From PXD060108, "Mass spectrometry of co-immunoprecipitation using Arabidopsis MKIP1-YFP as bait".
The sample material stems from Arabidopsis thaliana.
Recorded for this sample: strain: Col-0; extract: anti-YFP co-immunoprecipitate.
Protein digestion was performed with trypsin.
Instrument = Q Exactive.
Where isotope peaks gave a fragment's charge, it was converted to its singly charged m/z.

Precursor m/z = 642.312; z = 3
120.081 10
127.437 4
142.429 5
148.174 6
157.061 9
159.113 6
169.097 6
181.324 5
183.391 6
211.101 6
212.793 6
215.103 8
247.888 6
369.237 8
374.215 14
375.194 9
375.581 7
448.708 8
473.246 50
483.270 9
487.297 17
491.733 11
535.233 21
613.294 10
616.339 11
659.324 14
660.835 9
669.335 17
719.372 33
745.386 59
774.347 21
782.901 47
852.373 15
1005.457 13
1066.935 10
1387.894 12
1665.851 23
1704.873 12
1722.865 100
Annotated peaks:
| m/z | ion |
|---|---|
| 374.215 | y3 |
| 487.297 | y4 |
| 616.339 | y5 |
| 669.335 | y11^2 |
| 745.386 | y6 |
| 782.901 | y13^2 |
| 852.373 | b8 |
| 1665.851 | y14 |
| 1704.873 | y15-18 |
| 1722.865 | y15 |
Interpretation: SDGTQVLEISQEELAQR + a sodium ion in place of a proton (+21.982 Da) (site open)
Conf.: fairly high
Precursor neutral mass: 1923.914 Da